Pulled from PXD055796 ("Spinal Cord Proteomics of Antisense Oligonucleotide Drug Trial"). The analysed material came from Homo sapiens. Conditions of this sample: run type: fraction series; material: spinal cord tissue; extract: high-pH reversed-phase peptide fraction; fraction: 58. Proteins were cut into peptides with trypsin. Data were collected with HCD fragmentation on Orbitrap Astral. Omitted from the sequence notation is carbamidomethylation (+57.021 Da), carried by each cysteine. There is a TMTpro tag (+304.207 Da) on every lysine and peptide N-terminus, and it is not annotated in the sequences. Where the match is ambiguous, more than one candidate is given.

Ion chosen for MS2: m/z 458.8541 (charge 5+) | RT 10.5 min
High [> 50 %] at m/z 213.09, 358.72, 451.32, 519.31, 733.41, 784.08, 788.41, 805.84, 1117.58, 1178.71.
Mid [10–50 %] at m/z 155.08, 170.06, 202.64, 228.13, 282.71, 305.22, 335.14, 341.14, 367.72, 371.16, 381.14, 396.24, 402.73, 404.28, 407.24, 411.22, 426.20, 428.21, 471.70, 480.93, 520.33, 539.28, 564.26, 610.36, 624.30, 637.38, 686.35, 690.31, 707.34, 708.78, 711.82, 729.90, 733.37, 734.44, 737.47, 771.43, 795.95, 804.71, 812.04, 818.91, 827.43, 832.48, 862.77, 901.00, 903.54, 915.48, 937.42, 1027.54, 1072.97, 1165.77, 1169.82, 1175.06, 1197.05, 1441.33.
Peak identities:
ion	m/z
y_1 +K	451.32
y_3 +DA	637.38
y_4 +P	734.44
y_4^2+	367.72
y_5^2+ +G	396.24
y_11^2+	729.90
b_1 +V	404.28
b_2 +D	519.31
b_4 +VD	733.41
b_5 +V	832.48
y_4-18^2+	358.72
int(GPDA)	341.14
int(VDVP)	411.22
int(PDVN)	426.20
int(PDVNI)	539.28
What it could be:
* VDVDVPDVNIEGPDAK (confident)
Modifications: only the fixed ones
Formula: C88[13C]14H166N20[15N]4O34
Mass error: -0.4 ppm
Backbone bonds with an ion: 8 of 15
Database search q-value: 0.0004
Source protein: Neuroblast differentiation-associated protein AHNAK (AHNAK, Q09666)
Observed mass: 2289.234 Da